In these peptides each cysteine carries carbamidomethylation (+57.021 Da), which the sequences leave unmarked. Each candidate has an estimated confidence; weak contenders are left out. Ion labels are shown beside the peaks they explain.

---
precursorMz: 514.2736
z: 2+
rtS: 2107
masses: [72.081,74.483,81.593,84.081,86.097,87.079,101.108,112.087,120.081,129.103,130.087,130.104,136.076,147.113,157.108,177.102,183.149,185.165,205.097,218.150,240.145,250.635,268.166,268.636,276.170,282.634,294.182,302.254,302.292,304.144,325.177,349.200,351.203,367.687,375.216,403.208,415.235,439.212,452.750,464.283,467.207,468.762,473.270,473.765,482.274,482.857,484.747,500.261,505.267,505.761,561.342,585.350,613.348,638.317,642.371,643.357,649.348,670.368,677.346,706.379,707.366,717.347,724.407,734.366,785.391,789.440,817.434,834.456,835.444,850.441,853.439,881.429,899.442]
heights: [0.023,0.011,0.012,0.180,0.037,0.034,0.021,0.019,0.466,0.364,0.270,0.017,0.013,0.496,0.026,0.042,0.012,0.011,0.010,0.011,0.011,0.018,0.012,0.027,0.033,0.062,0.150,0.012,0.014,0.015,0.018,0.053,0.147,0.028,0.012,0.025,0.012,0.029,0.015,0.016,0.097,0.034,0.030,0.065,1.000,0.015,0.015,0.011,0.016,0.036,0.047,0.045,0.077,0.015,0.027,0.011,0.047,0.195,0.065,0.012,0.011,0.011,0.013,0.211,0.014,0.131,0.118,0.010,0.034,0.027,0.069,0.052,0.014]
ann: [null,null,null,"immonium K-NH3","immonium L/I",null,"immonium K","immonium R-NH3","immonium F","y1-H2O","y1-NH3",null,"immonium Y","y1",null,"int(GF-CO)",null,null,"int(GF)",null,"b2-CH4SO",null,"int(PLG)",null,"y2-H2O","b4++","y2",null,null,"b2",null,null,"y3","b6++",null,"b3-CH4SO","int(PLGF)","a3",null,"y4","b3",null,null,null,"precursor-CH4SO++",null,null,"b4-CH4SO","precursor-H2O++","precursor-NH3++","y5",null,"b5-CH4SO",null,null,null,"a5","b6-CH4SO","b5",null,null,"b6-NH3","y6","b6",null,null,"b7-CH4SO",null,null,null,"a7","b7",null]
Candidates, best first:
#1 RM(ox)YPLGFK, 99%
Calculated mass: 1026.5321 Da
Error: +0.6 ppm
Share of listed intensity explained: 84%
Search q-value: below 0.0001
Measured neutral mass: 1026.533 Da
Order not shown by the fragments: R1-M2

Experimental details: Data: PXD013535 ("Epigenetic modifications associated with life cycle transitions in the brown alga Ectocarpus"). Species: Ectocarpus siliculosus. Conditions of this sample: strain: Ec32; material: histones from isolated nuclei; extract: acid-extracted histones, SDS-PAGE gel band, protease digest. Digestion was done with trypsin. The spectra come from Q Exactive HF-X, and fragmentation was by HCD.